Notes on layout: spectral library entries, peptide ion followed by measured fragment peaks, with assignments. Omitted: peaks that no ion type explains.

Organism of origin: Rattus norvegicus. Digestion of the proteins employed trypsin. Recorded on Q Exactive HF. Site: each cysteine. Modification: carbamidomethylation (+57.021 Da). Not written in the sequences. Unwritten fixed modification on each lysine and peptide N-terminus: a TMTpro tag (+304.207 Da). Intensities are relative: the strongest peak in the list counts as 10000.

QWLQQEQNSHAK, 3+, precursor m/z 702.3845
1. 110.071, 6165 = immonium H
2. 305.215, 2551 = tag ion
3. 433.273, 5687 = b1
4. 451.320, 7706 = y1
5. 522.357, 10000 = y2
6. 591.358, 1106 = a2
7. 619.353, 7695 = b2
8. 659.416, 6831 = y3
9. 732.437, 3202 = b3
10. 746.450, 3434 = y4
11. 792.404, 1195 = b10^2
12. 860.493, 3332 = b4
13. 988.552, 1123 = b5
Match probability: 99%

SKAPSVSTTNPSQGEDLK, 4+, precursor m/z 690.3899
1. 157.097, 533 = internal PS-CO
2. 167.081, 500 = internal PS-H2O
3. 185.092, 612 = internal PS
4. 295.140, 581 = internal TNP-H2O
5. 313.151, 624 = internal TNP
6. 451.320, 5332 = y1
7. 564.404, 2715 = y2
8. 679.431, 2795 = y3
9. 808.474, 939 = y4
10. 865.495, 3955 = y5
11. 874.492, 486 = b12-H2O^2
12. 895.586, 2659 = b3
13. 976.529, 747 = y6-NH3
14. 993.554, 809 = y6
15. 1061.660, 1014 = b5-H2O
16. 1079.671, 2737 = b5
17. 1150.745, 1117 = a6
18. 1160.728, 745 = b6-H2O
19. 1177.640, 1309 = y8
20. 1178.739, 4497 = b6
21. 1247.761, 1214 = b7-H2O
22. 1265.771, 3591 = b7
23. 1348.809, 2177 = b8-H2O
24. 1366.820, 2520 = b8
25. 1439.872, 685 = a9
26. 1449.857, 4246 = b9-H2O
27. 1467.869, 3538 = b9
28. 1553.915, 1313 = a10
29. 1563.896, 2803 = b10-H2O
30. 1581.909, 10000 = b10
31. 1748.970, 548 = b12-NH3
32. 1765.994, 662 = b12
Match probability: 99%